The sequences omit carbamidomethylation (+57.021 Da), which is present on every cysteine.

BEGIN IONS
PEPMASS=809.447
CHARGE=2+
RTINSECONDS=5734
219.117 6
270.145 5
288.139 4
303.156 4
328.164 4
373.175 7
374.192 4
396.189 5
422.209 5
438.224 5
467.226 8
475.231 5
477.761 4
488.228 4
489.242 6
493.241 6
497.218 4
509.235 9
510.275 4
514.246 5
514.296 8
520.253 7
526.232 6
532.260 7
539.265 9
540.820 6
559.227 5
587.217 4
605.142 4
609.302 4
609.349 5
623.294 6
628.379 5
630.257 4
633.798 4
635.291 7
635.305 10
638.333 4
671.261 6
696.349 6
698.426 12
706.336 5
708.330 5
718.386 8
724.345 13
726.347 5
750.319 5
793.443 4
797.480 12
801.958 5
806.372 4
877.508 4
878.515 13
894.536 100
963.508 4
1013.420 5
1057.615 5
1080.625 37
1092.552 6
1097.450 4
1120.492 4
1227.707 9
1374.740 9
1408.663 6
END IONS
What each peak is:
- int TFF, 396.189
- int ATFF, 467.226
- y4+, 514.296
- b5-H2O+, 520.253
- y9++, 540.820
- a6+, 696.349
- y6+, 698.426
- b6-H2O+, 706.336
- b6+, 724.345
- y7+, 797.480
- y8-NH3+, 877.508
- y8+, 894.536
- y9+, 1080.625
- y10+, 1227.707
- y11+, 1374.740
Leading candidate: AATFFWPVAIPLER 0.99
Modified residues: none; Molecular formula: C80H116N18O18; Monoisotopic mass: 1616.8715 Da; Explained intensity: 48%; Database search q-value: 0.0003; Source protein: Ectonucleotide pyrophosphatase/phosphodiesterase 2 (enpp2, A0A8D0CW43); Position in protein: 234-247; Measured neutral mass: 1616.879 Da; Stretches of unproven order: A1-T3, A9-I10, P11-R14

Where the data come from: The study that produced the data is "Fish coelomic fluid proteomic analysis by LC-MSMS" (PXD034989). Proteolysis was carried out with trypsin. Analysis was carried out on timsTOF Pro.